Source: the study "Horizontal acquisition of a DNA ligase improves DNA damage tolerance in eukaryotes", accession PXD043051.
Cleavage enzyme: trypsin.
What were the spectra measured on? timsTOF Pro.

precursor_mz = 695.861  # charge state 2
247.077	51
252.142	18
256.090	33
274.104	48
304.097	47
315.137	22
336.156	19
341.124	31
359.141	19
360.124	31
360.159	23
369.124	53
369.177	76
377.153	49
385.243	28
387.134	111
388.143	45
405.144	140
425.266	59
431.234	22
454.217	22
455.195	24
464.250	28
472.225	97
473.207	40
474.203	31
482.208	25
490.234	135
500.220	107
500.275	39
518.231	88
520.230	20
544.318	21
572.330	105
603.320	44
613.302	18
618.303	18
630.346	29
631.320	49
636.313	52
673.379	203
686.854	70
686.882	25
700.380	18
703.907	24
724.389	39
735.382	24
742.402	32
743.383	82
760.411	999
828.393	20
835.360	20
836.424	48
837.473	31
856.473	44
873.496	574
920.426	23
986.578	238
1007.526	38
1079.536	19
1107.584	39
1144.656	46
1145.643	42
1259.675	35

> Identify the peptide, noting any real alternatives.
MDGTLISTFLHR - very high, 99%

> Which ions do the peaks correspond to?
y3 at 425.266; y4 at 572.330; y5 at 673.379; y6 at 760.411; y7 at 873.496; y8 at 986.578; y9²⁺ at 544.318; y10 at 1144.656; y11 at 1259.675; y11²⁺ at 630.346; b2 at 247.077; b3 at 304.097; b4 at 405.144; b5 at 518.231; b6 at 631.320; b10 at 1079.536; y6-H2O at 742.402; y6-NH3 at 743.383; y7-NH3 at 856.473; b4-H2O at 387.134; b5-H2O at 500.220; b6-H2O at 613.302; a4 at 377.153; a5 at 490.234; a6 at 603.320; prec-H2O²⁺ at 686.854; int DGT at 274.104; int STF at 336.156
Likely interfering peptide: VALTGLTVAENFR, charge 2, m/z 695.89; its peaks: b4 at 385.243; y5 at 636.313; y6 at 735.382; y7 at 836.424; y10 at 1107.584